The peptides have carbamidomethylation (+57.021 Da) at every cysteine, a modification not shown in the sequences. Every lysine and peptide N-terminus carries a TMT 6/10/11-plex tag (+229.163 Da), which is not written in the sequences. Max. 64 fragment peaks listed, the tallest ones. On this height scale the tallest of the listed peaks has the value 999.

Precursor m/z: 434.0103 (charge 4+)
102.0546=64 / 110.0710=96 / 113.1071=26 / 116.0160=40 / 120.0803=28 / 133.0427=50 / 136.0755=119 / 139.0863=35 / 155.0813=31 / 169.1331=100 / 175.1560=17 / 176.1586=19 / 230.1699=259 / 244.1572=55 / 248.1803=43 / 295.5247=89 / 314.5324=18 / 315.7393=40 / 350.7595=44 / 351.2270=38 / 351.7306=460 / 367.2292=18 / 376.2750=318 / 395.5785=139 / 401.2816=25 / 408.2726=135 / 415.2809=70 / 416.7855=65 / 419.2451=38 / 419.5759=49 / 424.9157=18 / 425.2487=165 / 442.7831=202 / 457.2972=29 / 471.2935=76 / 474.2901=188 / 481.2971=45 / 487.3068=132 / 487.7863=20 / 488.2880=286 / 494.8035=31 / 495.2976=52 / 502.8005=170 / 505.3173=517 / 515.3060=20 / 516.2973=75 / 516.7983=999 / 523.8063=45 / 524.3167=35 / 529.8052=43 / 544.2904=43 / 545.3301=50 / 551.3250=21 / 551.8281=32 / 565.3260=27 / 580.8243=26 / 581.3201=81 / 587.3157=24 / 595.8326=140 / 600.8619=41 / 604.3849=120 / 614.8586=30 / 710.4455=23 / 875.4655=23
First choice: KDLCGPVEK
Match confidence: 0.99
Precursor mass error: -2.4 ppm; Cleavages seen: 7 of 8; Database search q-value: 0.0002; Residues the ladder does not order: K1-D2
Ion assignments:
516.7983 b5^2
505.3173 y2
351.7306 b2^2
376.2750 y1
488.2880 b4^2
230.1699 intact tag
408.2726 b3^2
487.3068 y2-18
604.3849 y3
102.0546 imm E
244.1572 y2-18^2
133.0427 imm C(cam)
351.2270 y4^2
155.0813 int(GP)
614.8586 b7^2
565.3260 b6^2

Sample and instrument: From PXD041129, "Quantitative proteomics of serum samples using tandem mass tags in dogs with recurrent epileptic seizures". Source species: Canis lupus. Serum proteomes of dogs were compared across four groups: healthy controls, idiopathic epilepsy with antiepileptic medication, idiopathic epilepsy without medication, and structural epilepsy. Samples were labeled with TMT six-plex and pooled with an internal standard. Sample conditions: material: serum. Digest: trypsin. Recorded on Q Exactive.